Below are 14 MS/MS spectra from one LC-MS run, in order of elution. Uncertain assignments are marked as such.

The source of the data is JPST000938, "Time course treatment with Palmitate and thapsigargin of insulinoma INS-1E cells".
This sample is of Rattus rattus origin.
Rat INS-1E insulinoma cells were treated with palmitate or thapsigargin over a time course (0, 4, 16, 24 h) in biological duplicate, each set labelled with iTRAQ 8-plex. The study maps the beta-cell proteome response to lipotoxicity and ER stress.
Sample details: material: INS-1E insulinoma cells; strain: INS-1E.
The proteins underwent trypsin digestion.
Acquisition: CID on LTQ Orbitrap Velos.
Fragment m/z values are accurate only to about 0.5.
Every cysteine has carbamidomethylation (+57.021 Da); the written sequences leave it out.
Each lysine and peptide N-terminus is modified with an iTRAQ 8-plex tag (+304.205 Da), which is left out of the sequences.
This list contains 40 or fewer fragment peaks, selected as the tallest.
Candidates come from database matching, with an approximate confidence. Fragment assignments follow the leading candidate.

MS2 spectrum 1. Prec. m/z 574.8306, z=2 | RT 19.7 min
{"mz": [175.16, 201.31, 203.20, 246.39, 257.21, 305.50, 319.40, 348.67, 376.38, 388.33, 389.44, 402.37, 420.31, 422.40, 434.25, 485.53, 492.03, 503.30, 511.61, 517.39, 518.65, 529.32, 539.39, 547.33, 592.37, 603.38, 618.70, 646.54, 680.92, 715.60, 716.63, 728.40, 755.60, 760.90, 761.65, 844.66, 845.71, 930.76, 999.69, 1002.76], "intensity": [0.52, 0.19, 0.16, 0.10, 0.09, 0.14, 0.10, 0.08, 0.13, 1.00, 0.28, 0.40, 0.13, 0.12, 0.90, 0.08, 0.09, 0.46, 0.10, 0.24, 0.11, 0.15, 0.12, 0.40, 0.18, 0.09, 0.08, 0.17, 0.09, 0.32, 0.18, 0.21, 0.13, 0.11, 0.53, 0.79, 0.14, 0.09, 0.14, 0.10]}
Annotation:
175.16  y1
388.33  y3
503.30  y4
715.60  y6
434.25  b1
547.33  b2
646.54  b3
761.65  b4
257.21  y2-17
529.32  b2-18
389.44  y3 13C
716.63  y6 13C
Proposed peptide: EIVDNVR
Confidence: 0.95
Close rivals: none
Mods: only the fixed ones; Formula: C42[13C]7H85N14[15N]O16; Cleavages seen: 5 of 6; Neutral mass: 1147.647 Da

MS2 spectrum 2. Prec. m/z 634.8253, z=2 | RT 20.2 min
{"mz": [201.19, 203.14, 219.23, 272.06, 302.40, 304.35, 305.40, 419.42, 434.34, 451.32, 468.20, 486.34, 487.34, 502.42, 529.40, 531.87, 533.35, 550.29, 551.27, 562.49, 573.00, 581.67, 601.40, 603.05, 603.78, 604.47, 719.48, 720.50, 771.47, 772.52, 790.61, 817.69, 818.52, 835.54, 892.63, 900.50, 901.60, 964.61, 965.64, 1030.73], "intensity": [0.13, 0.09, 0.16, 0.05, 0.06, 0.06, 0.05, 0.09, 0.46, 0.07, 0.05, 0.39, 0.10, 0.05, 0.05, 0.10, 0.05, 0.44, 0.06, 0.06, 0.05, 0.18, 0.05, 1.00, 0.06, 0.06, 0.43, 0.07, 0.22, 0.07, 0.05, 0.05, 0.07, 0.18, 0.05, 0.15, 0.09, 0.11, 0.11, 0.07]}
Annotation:
304.35  y2
451.32  y3
550.29  y4
835.54  y7
434.34  b1
604.47  b3
719.48  b4
818.52  b5
533.35  y4-17
790.61  a5
551.27  y4 13C
720.50  b4 13C
Proposed peptide: EGLDVM[Oxidation]ER
Confidence: 0.99
Close rivals: none
Mods: oxidation on M6; Formula: C45[13C]7H89N14[15N]O19S; Cleavages seen: 5 of 7; Neutral mass: 1267.636 Da

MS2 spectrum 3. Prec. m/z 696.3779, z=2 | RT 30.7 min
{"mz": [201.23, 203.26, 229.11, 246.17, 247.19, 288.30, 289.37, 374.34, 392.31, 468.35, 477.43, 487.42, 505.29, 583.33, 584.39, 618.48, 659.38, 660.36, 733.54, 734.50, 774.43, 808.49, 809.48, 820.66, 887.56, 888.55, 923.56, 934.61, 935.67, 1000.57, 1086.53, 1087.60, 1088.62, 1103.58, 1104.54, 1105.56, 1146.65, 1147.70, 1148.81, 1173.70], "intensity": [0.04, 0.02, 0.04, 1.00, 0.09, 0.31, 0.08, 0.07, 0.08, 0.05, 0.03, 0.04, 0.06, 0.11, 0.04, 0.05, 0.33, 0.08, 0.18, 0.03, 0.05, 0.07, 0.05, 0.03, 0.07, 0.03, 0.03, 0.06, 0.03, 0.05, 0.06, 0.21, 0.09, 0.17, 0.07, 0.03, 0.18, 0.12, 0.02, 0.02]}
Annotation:
246.17  y2
659.38  y6
774.43  y7
887.56  y8
1000.57  y9
392.31  b1
505.29  b2
618.48  b3
733.54  b4
820.66  b5
934.61  b6
1146.65  b8
229.11  y2-17
487.42  b2-18
477.43  a2
660.36  y6 13C
734.50  b4 13C
888.55  y8 13C
935.67  b6 13C
1147.70  b8 13C
Proposed peptide: SILDSNPDAR
Confidence: 0.99
Close rivals: none
Mods: only the fixed ones; Formula: C51[13C]7H98N17[15N]O21; Cleavages seen: 7 of 9; Neutral mass: 1390.741 Da

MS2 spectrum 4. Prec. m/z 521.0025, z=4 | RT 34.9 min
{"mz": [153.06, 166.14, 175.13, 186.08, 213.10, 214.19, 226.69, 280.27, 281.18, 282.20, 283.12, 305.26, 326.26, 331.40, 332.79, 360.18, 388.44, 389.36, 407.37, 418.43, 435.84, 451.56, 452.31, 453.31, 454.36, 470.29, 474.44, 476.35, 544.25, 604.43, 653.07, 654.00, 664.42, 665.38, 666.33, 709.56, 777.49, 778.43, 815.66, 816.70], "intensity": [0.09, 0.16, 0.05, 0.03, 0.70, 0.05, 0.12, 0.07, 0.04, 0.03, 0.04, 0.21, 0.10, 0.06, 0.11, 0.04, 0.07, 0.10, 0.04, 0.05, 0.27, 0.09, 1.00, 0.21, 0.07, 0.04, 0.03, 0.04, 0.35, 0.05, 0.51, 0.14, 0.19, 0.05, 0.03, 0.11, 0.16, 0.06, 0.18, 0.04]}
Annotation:
175.13  y1
331.40  y2
166.14  y2^2+
305.26  y4^2+
418.43  y6^2+
604.43  y10^2+
653.07  y11^2+
435.84  y11^3+
709.56  y12^2+
815.66  y14^2+
544.25  y14^3+
452.31  b1
226.69  b1^2+
664.42  b3
332.79  b3^2+
777.49  b4
389.36  b4^2+
453.31  b1 13C
665.38  b3 13C
778.43  b4 13C
Proposed peptide: M[Oxidation]PDLPGAEDEPYDRR
Confidence: 0.99
Close rivals: none
Mods: oxidation on M1; Formula: C81[13C]7H137N24[15N]O31S; Cleavages seen: 8 of 14; Neutral mass: 2079.981 Da

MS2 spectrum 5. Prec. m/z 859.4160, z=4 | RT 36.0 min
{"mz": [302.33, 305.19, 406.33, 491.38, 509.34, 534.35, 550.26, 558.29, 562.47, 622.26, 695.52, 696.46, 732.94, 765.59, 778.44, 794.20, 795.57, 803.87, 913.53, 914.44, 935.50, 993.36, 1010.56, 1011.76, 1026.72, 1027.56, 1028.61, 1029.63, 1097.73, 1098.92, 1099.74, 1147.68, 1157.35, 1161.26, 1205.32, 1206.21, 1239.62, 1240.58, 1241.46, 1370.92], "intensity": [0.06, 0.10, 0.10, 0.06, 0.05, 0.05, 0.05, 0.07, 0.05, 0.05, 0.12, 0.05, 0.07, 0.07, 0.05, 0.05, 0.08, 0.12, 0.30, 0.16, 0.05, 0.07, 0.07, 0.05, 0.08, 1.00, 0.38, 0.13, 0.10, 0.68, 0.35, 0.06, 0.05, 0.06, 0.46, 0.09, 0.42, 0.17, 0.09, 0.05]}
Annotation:
1098.92  y21^2+
732.94  y21^3+
803.87  y23^3+
1370.92  y26^2+
406.33  b1
695.52  b4
913.53  b6
1027.56  b7
1239.62  b9
562.47  b3-18
696.46  b4 13C
914.44  b6 13C
1028.61  b7 13C
1240.58  b9 13C
Proposed peptide: TSSDM[Oxidation]ANPDPDGSQNSLQVAPTVTSGEPRR
Confidence: 0.60
Close rivals: none
Neutral mass: 3433.635 Da

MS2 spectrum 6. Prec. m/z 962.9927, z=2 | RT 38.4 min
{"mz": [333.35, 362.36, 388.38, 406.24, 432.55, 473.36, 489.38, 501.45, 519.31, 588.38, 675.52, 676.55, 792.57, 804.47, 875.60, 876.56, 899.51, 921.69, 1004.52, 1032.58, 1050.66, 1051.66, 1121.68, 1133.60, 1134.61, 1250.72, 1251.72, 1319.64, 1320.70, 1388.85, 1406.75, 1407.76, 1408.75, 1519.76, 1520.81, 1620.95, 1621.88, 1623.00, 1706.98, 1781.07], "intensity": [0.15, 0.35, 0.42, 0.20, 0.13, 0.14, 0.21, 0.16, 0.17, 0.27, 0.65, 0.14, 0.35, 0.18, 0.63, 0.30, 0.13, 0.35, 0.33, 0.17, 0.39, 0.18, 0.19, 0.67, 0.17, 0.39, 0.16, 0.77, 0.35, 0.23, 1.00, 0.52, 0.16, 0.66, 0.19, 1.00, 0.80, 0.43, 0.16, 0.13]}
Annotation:
333.35  y3
432.55  y4
489.38  y5
675.52  y7
804.47  y8
875.60  y9
1004.52  y10
1133.60  y11
1319.64  y13
1406.75  y14
1519.76  y15
406.24  b1
519.31  b2
792.57  b5
921.69  b6
1050.66  b7
1121.68  b8
1250.72  b9
501.45  b2-18
1032.58  b7-18
588.38  y6 or b3-18
676.55  y7 13C
876.56  y9 13C
1051.66  b7 13C
1134.61  y11 13C
1251.72  b9 13C
1320.70  y13 13C
1407.76  y14 13C
1520.81  y15 13C
Proposed peptide: TLSGEEEAESVGVASR
Confidence: 0.99
Close rivals: none
Mods: only the fixed ones; Formula: C72[13C]7H133N22[15N]O32; Cleavages seen: 11 of 15; Neutral mass: 1923.971 Da

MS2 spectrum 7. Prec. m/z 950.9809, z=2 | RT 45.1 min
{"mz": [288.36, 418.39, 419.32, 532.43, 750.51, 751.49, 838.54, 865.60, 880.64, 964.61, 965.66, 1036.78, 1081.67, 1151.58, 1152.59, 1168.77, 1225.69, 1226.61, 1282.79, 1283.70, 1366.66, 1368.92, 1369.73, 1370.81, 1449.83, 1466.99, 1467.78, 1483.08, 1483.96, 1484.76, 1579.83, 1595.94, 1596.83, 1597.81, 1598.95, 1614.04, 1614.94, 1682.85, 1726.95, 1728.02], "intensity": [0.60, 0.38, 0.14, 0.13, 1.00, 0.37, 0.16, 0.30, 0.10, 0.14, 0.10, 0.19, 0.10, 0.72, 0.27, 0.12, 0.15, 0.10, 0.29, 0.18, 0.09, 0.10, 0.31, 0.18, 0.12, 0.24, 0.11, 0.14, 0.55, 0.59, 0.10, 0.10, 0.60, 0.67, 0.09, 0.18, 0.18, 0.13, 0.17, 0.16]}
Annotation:
288.36  y2
750.51  y6
865.60  y7
1081.67  y9
1168.77  y10
1225.69  y11
1282.79  y12
1369.73  y13
1483.96  y14
418.39  b1
532.43  b2
1036.78  b8
1151.58  b9
1484.76  b12
1726.95  b14
1595.94  b13-18
1596.83  b13-17
419.32  b1 13C
751.49  y6 13C
1152.59  b9 13C
1226.61  y11 13C
1283.70  y12 13C
1370.81  y13 13C
1597.81  b13-17 13C
1728.02  b14 13C
Proposed peptide: LNSGGSSEDSFVEIR
Confidence: 0.99
Close rivals: none
Mods: only the fixed ones; Formula: C73[13C]7H129N22[15N]O30; Cleavages seen: 11 of 14; Neutral mass: 1899.947 Da

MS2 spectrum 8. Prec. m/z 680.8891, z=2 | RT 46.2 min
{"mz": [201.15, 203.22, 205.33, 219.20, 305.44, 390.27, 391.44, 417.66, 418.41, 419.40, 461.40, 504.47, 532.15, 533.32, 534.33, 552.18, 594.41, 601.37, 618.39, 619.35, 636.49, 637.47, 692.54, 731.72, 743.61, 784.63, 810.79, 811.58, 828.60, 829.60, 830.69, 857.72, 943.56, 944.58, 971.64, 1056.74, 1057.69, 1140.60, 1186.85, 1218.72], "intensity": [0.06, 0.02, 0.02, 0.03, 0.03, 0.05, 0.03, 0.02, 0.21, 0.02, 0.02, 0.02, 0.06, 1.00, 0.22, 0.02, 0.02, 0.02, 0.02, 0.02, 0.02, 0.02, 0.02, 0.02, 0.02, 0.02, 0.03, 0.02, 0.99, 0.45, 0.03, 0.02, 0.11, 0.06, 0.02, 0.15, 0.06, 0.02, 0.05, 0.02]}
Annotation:
504.47  y4
828.60  y7
943.56  y8
418.41  b1
533.32  b2
743.61  b4
857.72  b5
1186.85  b8
390.27  a1
419.40  b1 13C
534.33  b2 13C
829.60  y7 13C
944.58  y8 13C
Proposed peptide: LDPINLTDR
Confidence: 0.99
Close rivals: none
Mods: only the fixed ones; Formula: C52[13C]7H101N16[15N]O19; Cleavages seen: 5 of 8; Neutral mass: 1359.764 Da

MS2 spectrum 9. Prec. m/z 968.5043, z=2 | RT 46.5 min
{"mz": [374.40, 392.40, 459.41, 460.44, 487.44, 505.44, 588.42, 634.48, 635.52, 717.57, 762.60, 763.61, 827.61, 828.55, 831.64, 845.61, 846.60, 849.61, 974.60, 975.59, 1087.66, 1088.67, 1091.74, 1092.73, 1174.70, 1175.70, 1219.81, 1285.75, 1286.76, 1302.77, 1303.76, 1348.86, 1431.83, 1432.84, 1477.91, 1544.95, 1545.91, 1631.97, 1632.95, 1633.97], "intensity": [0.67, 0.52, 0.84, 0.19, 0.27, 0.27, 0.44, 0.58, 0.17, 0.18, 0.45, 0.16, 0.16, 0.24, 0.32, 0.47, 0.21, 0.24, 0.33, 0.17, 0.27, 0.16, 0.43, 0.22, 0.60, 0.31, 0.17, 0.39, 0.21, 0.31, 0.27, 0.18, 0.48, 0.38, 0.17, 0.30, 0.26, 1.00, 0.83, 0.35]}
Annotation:
459.41  y4
588.42  y5
717.57  y6
845.61  y7
974.60  y8
1087.66  y9
1174.70  y10
1302.77  y11
1431.83  y12
1544.95  y13
392.40  b1
505.44  b2
634.48  b3
762.60  b4
849.61  b5
1091.74  b7
1219.81  b8
1348.86  b9
1477.91  b10
827.61  y7-18
828.55  y7-17
1285.75  y11-17
487.44  b2-18
831.64  b5-18
460.44  y4 13C
635.52  b3 13C
763.61  b4 13C
846.60  y7 13C
975.59  y8 13C
1088.67  y9 13C
1092.73  b7 13C
1175.70  y10 13C
1286.76  y11-17 13C
1303.76  y11 13C
1432.84  y12 13C
1545.91  y13 13C
Proposed peptide: SIEQSIEQEEGLNR
Confidence: 0.90
Close rivals: none
Mods: only the fixed ones; Formula: C73[13C]7H134N23[15N]O31; Cleavages seen: 10 of 13; Neutral mass: 1934.994 Da

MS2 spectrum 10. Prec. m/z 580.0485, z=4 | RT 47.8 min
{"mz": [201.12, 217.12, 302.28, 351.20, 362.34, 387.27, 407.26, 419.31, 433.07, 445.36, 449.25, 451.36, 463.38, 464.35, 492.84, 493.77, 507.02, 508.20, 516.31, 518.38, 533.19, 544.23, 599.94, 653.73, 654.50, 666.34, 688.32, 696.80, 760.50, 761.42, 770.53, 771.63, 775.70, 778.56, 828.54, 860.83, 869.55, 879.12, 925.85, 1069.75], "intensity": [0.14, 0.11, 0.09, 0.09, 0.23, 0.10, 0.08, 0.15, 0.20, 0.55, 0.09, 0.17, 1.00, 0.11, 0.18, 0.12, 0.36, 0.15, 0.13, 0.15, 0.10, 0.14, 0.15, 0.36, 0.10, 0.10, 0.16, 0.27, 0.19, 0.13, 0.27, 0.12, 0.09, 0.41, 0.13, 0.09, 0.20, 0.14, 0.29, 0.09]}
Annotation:
516.31  y4
653.73  y12^2+
696.80  y13^2+
770.53  y14^2+
362.34  b1
463.38  b2
778.56  b5
507.02  b7^2+
1069.75  b8
666.34  b10^2+
869.55  y16-18^2+
445.36  b2-18
760.50  b5-18
599.94  b9-18^2+
387.27  y3 or y7^2+
464.35  b2 13C
Proposed peptide: GTVTDFSGFDGRADAEVLR
Confidence: 0.99
Close rivals: none
Mods: only the fixed ones; Formula: C93[13C]7H157N28[15N]O34; Cleavages seen: 8 of 18; Neutral mass: 2316.165 Da

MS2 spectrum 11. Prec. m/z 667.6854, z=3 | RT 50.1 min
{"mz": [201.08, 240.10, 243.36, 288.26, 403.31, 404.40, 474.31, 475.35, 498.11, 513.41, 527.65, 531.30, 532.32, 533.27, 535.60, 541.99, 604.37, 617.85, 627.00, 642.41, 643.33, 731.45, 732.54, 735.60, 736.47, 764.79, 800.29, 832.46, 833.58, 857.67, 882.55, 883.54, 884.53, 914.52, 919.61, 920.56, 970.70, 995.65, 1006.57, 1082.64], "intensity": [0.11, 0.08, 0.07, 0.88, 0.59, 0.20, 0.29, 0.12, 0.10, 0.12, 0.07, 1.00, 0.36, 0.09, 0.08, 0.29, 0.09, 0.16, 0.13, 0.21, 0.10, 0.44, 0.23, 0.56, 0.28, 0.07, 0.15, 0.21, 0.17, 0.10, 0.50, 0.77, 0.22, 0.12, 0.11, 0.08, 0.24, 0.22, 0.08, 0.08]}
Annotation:
288.26  y2
403.31  y3
474.31  y4
531.30  y5
731.45  y7
832.46  y8
919.61  y9
1006.57  y10
882.55  b5
995.65  b6
1082.64  b7
541.99  b7^2+
764.79  b12^2+
800.29  b13^2+
857.67  b14^2+
513.41  y5-18
642.41  y6-18
604.37  b3-18
627.00  b9-18^2+
735.60  b4 or b11^2+
404.40  y3 13C
532.32  y5 13C
732.54  y7 13C
920.56  y9 13C
Proposed peptide: TSEIFLSSTAEGADLR
Confidence: 0.99
Close rivals: none
Mods: only the fixed ones; Formula: C79[13C]7H141N22[15N]O31; Cleavages seen: 9 of 15; Neutral mass: 2000.034 Da

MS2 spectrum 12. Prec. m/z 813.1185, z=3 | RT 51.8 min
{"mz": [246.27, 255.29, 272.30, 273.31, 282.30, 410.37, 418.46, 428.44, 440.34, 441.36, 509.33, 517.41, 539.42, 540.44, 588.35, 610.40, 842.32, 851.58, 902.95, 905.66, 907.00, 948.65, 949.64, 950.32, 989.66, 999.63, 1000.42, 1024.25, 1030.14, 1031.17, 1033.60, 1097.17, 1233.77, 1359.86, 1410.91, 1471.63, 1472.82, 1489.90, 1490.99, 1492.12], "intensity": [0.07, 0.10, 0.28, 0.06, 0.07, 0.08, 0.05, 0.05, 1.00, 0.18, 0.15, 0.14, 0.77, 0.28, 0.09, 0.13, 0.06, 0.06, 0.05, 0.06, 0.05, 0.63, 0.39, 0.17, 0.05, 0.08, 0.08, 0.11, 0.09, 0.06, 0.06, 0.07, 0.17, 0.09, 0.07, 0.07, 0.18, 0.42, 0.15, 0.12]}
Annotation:
272.30  y2
440.34  y4
539.42  y5
610.40  y6
851.58  y8
948.65  y9
418.46  b1
517.41  b2
588.35  b3
1489.90  b12
950.32  b16^2+
255.29  y2-17
1472.82  b12-17
905.66  b15-18^2+
999.63  b17^2+ or b7-17
441.36  y4 13C
540.44  y5 13C
949.64  y9 13C
1490.99  b12 13C
Proposed peptide: LVAADNQDTGSLPQLAVPAPR
Confidence: 0.90
Close rivals: none
Mods: only the fixed ones; Formula: C99[13C]7H177N30[15N]O34; Cleavages seen: 9 of 20; Neutral mass: 2436.334 Da

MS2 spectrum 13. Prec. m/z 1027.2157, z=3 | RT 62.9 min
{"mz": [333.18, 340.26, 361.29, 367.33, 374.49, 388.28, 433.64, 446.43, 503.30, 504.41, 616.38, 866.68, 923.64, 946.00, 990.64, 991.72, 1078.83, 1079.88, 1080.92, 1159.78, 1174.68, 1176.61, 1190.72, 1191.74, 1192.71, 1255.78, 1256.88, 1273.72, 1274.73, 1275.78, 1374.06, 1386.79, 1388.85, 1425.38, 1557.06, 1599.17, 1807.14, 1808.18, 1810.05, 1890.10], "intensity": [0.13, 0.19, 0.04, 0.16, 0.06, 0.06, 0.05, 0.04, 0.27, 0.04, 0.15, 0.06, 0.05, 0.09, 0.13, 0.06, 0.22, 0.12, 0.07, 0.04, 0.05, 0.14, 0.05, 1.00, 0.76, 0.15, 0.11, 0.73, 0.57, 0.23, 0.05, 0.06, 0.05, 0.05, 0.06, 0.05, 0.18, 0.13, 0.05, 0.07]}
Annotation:
333.18  y3
446.43  y4
503.30  y5
616.38  y6
990.64  y10
1176.61  y12
1273.72  y13
1386.79  y14
388.28  b5^2+
1078.83  b8
1191.74  b9
1807.14  b14
1159.78  y12-17
1255.78  y13-18
1174.68  b9-17
504.41  y5 13C
991.72  y10 13C
1192.71  b9 13C
1256.88  y13-18 13C
1274.73  y13 13C
1808.18  b14 13C
Proposed peptide: SNLVGM[Oxidation]GVIPLEYLPGETADSLGLTGR
Confidence: 0.90
Close rivals: none
Mods: oxidation on M6; Formula: C128[13C]7H223N34[15N]O44S; Cleavages seen: 11 of 26; Neutral mass: 3078.625 Da

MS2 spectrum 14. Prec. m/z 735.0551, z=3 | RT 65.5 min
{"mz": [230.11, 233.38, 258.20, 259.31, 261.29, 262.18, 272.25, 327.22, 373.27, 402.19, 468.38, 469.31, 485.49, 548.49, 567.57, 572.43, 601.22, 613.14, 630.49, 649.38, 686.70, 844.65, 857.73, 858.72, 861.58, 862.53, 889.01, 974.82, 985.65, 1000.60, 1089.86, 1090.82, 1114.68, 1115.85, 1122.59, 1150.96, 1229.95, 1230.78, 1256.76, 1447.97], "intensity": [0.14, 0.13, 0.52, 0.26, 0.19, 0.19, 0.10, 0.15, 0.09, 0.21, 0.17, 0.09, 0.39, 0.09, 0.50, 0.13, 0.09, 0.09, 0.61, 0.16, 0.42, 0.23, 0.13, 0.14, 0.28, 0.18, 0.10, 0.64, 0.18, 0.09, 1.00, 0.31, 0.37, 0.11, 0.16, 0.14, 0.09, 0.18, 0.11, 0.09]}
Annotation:
402.19  y3
258.20  y4^2+
630.49  y5
857.73  y7
1114.68  y9
1229.95  y10
468.38  b1
567.57  b2
861.58  b4
974.82  b5
1089.86  b6
272.25  y2-17
1000.60  y8-17
686.70  a3
862.53  b4 13C
1090.82  b6 13C
1115.85  y9 13C
Proposed peptide: YVFFLDPCNLDLINR
Confidence: 0.99
Close rivals: none
Mods: only the fixed ones; Formula: C95[13C]7H155N24[15N]O27S; Cleavages seen: 9 of 14; Neutral mass: 2202.143 Da